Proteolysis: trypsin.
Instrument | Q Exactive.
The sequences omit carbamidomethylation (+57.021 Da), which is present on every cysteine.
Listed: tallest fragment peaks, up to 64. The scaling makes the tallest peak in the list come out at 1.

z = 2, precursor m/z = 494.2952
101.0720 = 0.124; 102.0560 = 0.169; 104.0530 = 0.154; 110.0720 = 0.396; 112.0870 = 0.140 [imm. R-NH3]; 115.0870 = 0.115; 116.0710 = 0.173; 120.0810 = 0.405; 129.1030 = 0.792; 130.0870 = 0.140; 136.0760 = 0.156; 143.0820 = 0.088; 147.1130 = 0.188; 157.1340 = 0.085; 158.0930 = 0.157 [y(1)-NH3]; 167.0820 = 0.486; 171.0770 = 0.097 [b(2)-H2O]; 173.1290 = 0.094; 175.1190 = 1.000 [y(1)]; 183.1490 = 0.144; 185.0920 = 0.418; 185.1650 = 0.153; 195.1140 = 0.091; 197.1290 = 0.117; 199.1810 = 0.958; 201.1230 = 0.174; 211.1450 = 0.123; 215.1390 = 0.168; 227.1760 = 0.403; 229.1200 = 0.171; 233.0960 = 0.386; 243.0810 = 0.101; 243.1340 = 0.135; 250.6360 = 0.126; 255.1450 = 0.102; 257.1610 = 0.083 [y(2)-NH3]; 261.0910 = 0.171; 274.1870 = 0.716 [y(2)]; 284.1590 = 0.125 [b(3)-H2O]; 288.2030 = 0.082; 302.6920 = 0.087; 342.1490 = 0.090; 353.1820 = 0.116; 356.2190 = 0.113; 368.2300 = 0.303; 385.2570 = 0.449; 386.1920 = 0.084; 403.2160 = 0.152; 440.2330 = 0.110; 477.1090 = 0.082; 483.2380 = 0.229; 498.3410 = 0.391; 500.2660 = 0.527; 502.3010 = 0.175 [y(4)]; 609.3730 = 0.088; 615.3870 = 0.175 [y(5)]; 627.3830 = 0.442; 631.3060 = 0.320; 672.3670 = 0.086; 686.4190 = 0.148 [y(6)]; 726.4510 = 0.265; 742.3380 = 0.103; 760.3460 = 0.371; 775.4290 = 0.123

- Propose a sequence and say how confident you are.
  {"STLAIIDVR": 0.99}

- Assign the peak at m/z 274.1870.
  The m/z 274.1870 peak is y(2), meaning the last 2 residues (VR), charge 1+.

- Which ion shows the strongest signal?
  m/z 175.1190 = y(1); the last residue (R), charge 1+.

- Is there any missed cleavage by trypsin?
  None were missed.

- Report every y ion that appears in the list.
  y1, y2, y4, y5 and y6.